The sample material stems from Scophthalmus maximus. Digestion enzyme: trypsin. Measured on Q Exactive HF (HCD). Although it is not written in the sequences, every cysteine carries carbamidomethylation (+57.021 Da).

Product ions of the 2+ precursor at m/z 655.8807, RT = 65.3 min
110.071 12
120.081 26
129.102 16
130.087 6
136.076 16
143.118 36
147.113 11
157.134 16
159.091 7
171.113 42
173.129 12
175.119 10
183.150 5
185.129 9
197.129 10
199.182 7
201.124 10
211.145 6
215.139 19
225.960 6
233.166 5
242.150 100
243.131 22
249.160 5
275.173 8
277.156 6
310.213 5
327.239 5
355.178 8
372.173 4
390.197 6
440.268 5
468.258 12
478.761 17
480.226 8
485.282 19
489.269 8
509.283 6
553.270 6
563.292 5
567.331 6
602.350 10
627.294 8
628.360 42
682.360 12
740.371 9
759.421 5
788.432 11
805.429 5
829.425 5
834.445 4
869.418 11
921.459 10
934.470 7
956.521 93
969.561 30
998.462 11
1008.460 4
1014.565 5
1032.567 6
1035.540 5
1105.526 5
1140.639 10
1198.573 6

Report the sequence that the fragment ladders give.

Precursor m/z 655.8807, charge 2+, neutral mass 1309.747 Da.

y series, read from the C-terminus, beginning at water plus a proton (19.018):
y1 147.113: +128.095 = K
y2 275.173: +128.060 = Q
y3 390.197: +115.024 = D
y4 489.269: +99.072 = V
y5 602.350: +113.081 = L/I
y6 788.432: +186.082 = W
y8 956.521: +168.089 = a gap consistent with A + P
y10 1140.639: +184.118 = a gap consistent with A + L/I
The last y ion falls 170.12 short of MH+, which corresponds to a gap consistent with A + V, or G + L/I

b series, read from the N-terminus, starting from a proton (1.007):
b2 171.113: +170.106 = a gap consistent with A + V, or G + L/I
b3 242.150: +71.037 = A

Across the two ladders, b 242.150 to the complement of y 956.521: 113.09 = L/I

Sequence with mass gaps: [170.106 Da]AL[168.089 Da]WLVDQK. Leu and Ile weigh the same, so both are written L.

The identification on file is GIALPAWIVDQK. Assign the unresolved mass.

170.106 = GI (calculated 170.106)
168.089 = PA (calculated 168.090)
Calculated mass 1309.739 Da; observed 1309.747 Da.

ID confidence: 0.99
Labelled peaks: 129.102: y1-H2O | 130.087: y1-NH3 | 143.118: a2 | 147.113: y1 | 157.134: int(IA-CO) | 159.091: imm(W) | 171.113: b2 | 183.150: int(LP-CO) | 185.129: int(IA) | 211.145: int(LP) | 242.150: b3 | 275.173: y2 | 355.178: int(PAW) | 390.197: y3 | 468.258: int(LPAW) | 478.761: y8^2+ | 489.269: y4 | 567.331: int(PAWIV) | 602.350: y5 | 682.360: int(PAWIVD) | 788.432: y6 | 956.521: y8 | 1140.639: y10